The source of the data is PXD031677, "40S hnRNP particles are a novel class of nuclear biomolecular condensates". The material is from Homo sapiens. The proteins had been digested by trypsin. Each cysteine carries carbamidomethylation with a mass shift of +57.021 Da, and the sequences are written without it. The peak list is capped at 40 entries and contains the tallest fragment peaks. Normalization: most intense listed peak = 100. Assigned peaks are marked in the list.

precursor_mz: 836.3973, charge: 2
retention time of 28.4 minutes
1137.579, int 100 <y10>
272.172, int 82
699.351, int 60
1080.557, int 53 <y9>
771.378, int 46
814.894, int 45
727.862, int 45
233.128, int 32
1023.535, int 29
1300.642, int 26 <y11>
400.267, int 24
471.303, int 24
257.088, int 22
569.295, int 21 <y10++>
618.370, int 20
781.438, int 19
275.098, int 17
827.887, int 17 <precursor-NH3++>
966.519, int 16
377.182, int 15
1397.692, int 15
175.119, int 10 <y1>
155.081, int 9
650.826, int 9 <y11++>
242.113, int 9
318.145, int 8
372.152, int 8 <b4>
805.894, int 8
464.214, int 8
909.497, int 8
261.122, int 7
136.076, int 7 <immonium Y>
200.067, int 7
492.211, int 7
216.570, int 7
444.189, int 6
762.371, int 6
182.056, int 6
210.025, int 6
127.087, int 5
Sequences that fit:
- GEQGYGFHLHGEKGR (90%)
Formula: C73H106N24O22
Calculated monoisotopic mass: 1670.7914 Da
Mass error: -6.8 ppm
Matched intensity: 29%
Cleavages seen: 4 of 14
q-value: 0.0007
From protein: Na(+)/H(+) exchange regulatory cofactor NHE-RF2 (NHERF2, Q15599)
Position in protein: 17-31
Species: Homo sapiens
Observed mass: 1670.780 Da
Order taken from the database: G1-G4, F7-G14